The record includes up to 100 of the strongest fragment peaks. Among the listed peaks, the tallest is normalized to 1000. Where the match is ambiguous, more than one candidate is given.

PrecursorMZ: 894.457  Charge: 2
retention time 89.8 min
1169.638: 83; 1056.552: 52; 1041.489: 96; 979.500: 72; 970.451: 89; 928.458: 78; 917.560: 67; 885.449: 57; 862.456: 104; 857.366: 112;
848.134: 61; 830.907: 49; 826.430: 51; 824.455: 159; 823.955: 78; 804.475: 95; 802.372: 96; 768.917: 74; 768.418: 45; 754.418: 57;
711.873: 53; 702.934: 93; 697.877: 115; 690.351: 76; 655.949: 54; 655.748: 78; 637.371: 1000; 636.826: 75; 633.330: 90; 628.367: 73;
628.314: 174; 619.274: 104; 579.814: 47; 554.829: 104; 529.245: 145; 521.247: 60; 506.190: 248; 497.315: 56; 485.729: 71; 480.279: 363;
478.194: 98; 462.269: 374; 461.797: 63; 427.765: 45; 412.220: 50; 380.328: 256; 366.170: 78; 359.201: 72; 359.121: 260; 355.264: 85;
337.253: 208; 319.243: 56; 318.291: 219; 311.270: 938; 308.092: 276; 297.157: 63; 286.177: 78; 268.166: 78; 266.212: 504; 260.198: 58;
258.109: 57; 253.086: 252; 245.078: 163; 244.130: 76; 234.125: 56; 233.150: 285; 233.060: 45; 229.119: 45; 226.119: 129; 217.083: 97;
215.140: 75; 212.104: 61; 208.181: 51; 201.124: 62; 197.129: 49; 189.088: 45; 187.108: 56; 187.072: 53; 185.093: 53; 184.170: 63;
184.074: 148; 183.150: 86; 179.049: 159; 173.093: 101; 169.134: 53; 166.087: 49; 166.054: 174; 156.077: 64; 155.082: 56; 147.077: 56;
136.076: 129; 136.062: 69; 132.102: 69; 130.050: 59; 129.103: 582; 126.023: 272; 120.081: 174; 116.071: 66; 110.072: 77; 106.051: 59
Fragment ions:
110.072  imm. H
120.081  imm. F
166.054  y1
189.088  y2-CH4SO
217.083  a2
245.078  b2
253.086  y2
359.121  b3
366.170  y3
478.194  a4
506.190  b4
619.274  b5
633.330  y6
690.351  y7
711.873  b13 2+
768.418  b14 2+
768.917  b14 2+ M+1
862.456  parent-CH4SO 2+
885.449  parent-H2O 2+
928.458  y9
979.500  b8-H2O
1056.552  y10
1169.638  y11
Peptide: DENFILKHTGPGLLSM[+15.9949]
Posterior probability: 50%
Next best: DENFILKHTGPGILSM[+15.9949] (confidence 50%)
These differ only by I and L, which have the same mass.
Measured neutral mass: 1786.899 Da

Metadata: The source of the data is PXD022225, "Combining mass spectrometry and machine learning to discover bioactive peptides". Species sampled: Mus musculus. The peptides were measured without protease digestion. Fragmentation was carried out by HCD.